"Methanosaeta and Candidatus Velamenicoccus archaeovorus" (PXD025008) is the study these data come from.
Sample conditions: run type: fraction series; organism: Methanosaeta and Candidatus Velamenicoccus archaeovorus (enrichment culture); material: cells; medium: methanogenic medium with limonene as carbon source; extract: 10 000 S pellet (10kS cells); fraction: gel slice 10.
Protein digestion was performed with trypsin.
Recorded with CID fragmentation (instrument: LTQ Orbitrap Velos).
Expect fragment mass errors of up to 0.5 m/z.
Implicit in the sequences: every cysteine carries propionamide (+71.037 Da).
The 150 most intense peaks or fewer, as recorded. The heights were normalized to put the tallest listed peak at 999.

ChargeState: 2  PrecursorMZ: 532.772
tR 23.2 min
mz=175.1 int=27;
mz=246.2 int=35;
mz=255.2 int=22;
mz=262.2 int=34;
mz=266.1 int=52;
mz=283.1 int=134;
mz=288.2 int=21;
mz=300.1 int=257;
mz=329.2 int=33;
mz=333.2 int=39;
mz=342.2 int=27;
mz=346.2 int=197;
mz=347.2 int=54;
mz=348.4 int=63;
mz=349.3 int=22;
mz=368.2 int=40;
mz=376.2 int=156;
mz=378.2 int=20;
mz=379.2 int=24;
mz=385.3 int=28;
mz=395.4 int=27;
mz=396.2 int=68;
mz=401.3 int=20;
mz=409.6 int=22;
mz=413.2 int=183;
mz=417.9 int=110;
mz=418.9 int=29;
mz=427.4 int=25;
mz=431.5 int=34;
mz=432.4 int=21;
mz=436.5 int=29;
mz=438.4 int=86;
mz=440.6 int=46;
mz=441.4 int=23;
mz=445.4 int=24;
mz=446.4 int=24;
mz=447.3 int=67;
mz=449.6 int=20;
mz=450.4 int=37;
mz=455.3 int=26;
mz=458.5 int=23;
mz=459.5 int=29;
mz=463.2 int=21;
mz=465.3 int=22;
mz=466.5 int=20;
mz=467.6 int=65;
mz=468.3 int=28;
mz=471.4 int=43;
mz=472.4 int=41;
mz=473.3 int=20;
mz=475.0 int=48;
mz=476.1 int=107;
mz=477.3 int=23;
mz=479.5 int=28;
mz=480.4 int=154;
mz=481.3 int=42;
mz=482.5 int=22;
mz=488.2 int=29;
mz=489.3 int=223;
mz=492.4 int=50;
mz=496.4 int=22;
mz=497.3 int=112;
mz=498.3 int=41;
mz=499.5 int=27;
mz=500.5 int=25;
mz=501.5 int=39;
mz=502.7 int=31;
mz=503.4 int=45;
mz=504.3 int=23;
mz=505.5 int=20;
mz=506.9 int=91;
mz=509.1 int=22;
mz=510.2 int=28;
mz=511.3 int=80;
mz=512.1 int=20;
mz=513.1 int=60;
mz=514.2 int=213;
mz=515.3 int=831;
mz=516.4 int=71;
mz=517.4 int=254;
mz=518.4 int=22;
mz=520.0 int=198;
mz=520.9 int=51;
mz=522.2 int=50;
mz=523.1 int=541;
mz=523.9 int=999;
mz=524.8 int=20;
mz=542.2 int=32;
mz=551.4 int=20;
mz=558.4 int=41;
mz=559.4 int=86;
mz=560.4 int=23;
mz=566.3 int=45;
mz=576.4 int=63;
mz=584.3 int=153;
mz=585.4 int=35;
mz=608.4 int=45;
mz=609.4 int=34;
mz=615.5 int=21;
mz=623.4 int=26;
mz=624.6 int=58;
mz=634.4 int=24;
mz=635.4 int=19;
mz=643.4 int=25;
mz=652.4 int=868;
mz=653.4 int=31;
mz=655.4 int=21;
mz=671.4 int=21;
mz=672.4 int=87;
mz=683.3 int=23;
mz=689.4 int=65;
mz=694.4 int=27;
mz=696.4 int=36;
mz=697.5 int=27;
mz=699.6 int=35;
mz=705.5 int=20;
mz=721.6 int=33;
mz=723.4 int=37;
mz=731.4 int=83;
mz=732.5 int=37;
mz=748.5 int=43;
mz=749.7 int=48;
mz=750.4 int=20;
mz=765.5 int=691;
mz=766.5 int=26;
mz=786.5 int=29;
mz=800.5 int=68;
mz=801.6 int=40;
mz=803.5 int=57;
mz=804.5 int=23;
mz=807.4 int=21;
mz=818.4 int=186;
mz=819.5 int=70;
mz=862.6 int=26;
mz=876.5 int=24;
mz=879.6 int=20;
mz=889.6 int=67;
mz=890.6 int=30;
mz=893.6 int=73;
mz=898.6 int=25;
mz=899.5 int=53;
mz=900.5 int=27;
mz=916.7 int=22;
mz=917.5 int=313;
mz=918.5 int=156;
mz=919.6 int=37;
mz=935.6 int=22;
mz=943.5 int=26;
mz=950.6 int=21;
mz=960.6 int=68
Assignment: NGQIYLNDK (prob. 0.99)
Theoretical neutral mass: 1063.5298 Da
Explained intensity: 37%
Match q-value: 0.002
Measured neutral mass: 1063.529 Da
Order not shown by the fragments: G2-Q3, D8-K9
Annotated peaks:
y2 262.2
y3 376.2
y4 489.3
y5 652.4
y6 765.5
y8 950.6
y8^2 476.1
b3 300.1
b4 413.2
b5 576.4
b6 689.4
b7 803.5
y5-H2O 634.4
y7-H2O^2 438.4
b3-NH3 283.1
b4-NH3 396.2
b5-NH3 559.4
b6-H2O 671.4
b6-NH3 672.4
b7-NH3 786.5
prec-H2O^2 523.9
b5-NH3 iso1 560.4
y5 iso1 653.4
y6 iso1 766.5
b7 iso1 804.5